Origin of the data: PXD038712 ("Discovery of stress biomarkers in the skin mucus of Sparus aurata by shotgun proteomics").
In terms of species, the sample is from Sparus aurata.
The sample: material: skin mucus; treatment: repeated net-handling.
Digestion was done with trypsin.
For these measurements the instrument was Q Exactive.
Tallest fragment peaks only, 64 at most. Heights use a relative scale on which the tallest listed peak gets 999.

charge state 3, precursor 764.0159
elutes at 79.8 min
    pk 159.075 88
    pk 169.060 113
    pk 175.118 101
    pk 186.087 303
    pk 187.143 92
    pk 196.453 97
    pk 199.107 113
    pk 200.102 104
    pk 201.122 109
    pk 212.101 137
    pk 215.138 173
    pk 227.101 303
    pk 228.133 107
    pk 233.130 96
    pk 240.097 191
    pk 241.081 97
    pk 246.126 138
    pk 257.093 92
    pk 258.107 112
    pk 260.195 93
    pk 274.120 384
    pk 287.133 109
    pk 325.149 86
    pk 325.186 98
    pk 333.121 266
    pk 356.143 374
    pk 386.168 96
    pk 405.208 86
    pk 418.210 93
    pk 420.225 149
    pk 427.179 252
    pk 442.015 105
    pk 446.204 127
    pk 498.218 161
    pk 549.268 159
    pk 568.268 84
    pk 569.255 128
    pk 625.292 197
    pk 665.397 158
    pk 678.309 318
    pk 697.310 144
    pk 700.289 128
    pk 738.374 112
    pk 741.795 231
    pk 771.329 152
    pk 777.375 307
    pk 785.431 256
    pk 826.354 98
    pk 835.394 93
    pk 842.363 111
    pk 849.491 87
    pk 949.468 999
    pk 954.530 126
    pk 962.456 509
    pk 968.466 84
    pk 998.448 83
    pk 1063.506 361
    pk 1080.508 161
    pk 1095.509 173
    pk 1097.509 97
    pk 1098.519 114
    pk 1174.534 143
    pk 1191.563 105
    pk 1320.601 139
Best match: LC[+57.0215]PEEAAAQEQTGQVEEC[+57.0215]LK
Confidence: 0.99
PTMs: carbamidomethylation on C2 and carbamidomethylation on C18 | Chemical formula: C93H152N26O37S2 | Precursor error: +0.2 ppm | Share of listed intensity explained: 40% | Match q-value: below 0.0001 | Protein: Golgi apparatus protein 1 (GLG1, A0A671U4U0) | Taxon: Sparus aurata
Assignments:
    pk 159.075 88 <unassigned>
    pk 169.060 113 <unassigned>
    pk 175.118 101 <unassigned>
    pk 186.087 303 <unassigned>
    pk 187.143 92 <unassigned>
    pk 196.453 97 <unassigned>
    pk 199.107 113 <unassigned>
    pk 200.102 104 <unassigned>
    pk 201.122 109 <unassigned>
    pk 212.101 137 <unassigned>
    pk 215.138 173 <unassigned>
    pk 227.101 303 <unassigned>
    pk 228.133 107 <unassigned>
    pk 233.130 96 <unassigned>
    pk 240.097 191 <unassigned>
    pk 241.081 97 <unassigned>
    pk 246.126 138 <a2>
    pk 257.093 92 <unassigned>
    pk 258.107 112 <unassigned>
    pk 260.195 93 <y2>
    pk 274.120 384 <b2>
    pk 287.133 109 <int QTG>
    pk 325.149 86 <unassigned>
    pk 325.186 98 <unassigned>
    pk 333.121 266 <unassigned>
    pk 356.143 374 <int PEE>
    pk 386.168 96 <int QEQ>
    pk 405.208 86 <unassigned>
    pk 418.210 93 <unassigned>
    pk 420.225 149 <y3>
    pk 427.179 252 <int PEEA>
    pk 442.015 105 <unassigned>
    pk 446.204 127 <unassigned>
    pk 498.218 161 <int PEEAA>
    pk 549.268 159 <y4>
    pk 568.268 84 <unassigned>
    pk 569.255 128 <int PEEAAA>
    pk 625.292 197 <unassigned>
    pk 665.397 158 <unassigned>
    pk 678.309 318 <y5>
    pk 697.310 144 <unassigned>
    pk 700.289 128 <b6>
    pk 738.374 112 <unassigned>
    pk 741.795 231 <unassigned>
    pk 771.329 152 <b7>
    pk 777.375 307 <y6>
    pk 785.431 256 <unassigned>
    pk 826.354 98 <unassigned>
    pk 835.394 93 <unassigned>
    pk 842.363 111 <b8>
    pk 849.491 87 <unassigned>
    pk 949.468 999 <unassigned>
    pk 954.530 126 <unassigned>
    pk 962.456 509 <y8>
    pk 968.466 84 <unassigned>
    pk 998.448 83 <unassigned>
    pk 1063.506 361 <y9>
    pk 1080.508 161 <unassigned>
    pk 1095.509 173 <unassigned>
    pk 1097.509 97 <unassigned>
    pk 1098.519 114 <unassigned>
    pk 1174.534 143 <y10-NH3>
    pk 1191.563 105 <y10>
    pk 1320.601 139 <y11>
Probably mixed in: GQM[+15.9949]LMPNIGYGSNK, charge 2, m/z 763.36; its peaks: 186.09 (b2), 333.12 (b3), 405.21 (y4), 446.20 (b4), 568.27 (y5), 625.29 (y6), 738.37 (y7), 949.47 (y9), 1080.51 (y10)